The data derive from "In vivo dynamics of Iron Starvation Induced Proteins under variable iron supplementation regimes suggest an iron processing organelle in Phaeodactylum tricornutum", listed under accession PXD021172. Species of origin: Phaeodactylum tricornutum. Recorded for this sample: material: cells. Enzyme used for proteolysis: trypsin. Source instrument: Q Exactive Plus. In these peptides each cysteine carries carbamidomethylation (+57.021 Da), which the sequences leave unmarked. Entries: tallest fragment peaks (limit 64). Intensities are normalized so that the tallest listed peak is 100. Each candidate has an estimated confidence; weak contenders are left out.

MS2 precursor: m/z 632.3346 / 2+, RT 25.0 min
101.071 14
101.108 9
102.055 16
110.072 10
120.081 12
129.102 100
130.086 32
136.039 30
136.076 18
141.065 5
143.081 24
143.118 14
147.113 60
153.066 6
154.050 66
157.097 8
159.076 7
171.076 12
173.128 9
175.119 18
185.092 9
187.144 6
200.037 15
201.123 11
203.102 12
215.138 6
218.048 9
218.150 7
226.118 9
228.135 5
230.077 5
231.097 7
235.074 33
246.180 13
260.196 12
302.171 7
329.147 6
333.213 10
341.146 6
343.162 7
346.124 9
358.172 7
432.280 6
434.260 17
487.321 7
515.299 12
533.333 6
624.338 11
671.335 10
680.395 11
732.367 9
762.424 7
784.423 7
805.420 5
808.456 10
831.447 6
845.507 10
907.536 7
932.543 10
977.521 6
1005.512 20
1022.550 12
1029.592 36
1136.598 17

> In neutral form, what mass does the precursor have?
Taking the proton mass 1.00728 off the m/z and then multiplying by 2 gives 1262.655 Da.

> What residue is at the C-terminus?
Lysine, written K.

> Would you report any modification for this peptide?
Yep: oxidation on M2.

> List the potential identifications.
SM[+15.9949]PSGTTVQIVK
Conf.: 99%

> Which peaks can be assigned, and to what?
y1 = 147.113; y2 = 246.180; y4 = 487.321; y8 = 845.507; y9 = 932.543; y10 = 1029.592; y10 2+ = 515.299; b2 = 235.074; y1-H2O = 129.102; y1-NH3 = 130.086; b2-CH4SO = 171.076; internal-TTV = 302.171; internal-PSGT = 343.162; imm. Q = 101.071; imm. K = 101.108
Apparently also in the isolation window: KNDVQFVTSVK/2 at m/z 632.85, with y3 = 333.213; b3 = 358.172; y4 = 434.260; y6 = 680.395; b6 = 732.367; y7 = 808.456; y9 = 1022.550; y10 = 1136.598